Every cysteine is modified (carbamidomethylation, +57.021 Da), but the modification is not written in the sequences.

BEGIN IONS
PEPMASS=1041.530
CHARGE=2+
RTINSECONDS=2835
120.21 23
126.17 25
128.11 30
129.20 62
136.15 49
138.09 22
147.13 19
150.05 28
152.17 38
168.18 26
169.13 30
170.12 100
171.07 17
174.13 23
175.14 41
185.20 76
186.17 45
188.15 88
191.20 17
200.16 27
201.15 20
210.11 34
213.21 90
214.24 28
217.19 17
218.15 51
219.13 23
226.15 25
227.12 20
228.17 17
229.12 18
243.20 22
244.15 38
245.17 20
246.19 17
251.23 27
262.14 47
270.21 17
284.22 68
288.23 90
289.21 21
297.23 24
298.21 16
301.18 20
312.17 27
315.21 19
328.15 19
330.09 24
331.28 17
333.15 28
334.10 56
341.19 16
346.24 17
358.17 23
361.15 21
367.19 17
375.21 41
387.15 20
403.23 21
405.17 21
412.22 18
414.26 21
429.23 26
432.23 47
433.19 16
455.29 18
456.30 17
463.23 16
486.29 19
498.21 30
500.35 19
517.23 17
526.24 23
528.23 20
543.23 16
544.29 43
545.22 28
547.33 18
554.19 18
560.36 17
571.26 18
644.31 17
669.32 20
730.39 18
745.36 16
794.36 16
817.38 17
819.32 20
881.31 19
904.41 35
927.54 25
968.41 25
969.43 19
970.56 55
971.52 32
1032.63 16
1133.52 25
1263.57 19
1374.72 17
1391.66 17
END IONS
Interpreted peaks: imm F (120.21), y1-H2O (129.20), y1 (147.13), a2 (185.20), y2-H2O (200.16), b2 (213.21), y2 (218.15), b3 (284.22), a4 (403.23), y4-H2O or b4-NH3 (414.26), y4 (432.23), y4 isotope (433.19), a5 (517.23), b5-NH3 (528.23), y5 (560.36), b6 (644.31), a7 (730.39), y7 (794.36), y8 (881.31), y9 (968.41), y9 isotope (969.43), precursor-H2O(2+) (1032.63)
ID: VIAFNVNQDISSSM(+15.99)QTLAK - 99%
PTMs: oxidation on M14 | Molecular formula: C89H148N24O31S | Matched intensity: 25% | Organism: Escherichia coli | Order not fixed by the main ion series: V1-I2, F4-V6, N7-I10, S13-M14, T16-L17

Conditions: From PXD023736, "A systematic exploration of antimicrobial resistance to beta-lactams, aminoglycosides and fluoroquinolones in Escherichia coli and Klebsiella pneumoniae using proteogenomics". The sample material stems from Escherichia coli. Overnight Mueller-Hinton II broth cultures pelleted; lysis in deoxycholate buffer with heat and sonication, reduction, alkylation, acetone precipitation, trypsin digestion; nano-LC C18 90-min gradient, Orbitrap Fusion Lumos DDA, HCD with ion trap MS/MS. Proteins were proteolysed with trypsin. Fragmentation by HCD; spectra measured on Orbitrap Fusion Lumos. Fragment tolerance: 0.5 m/z.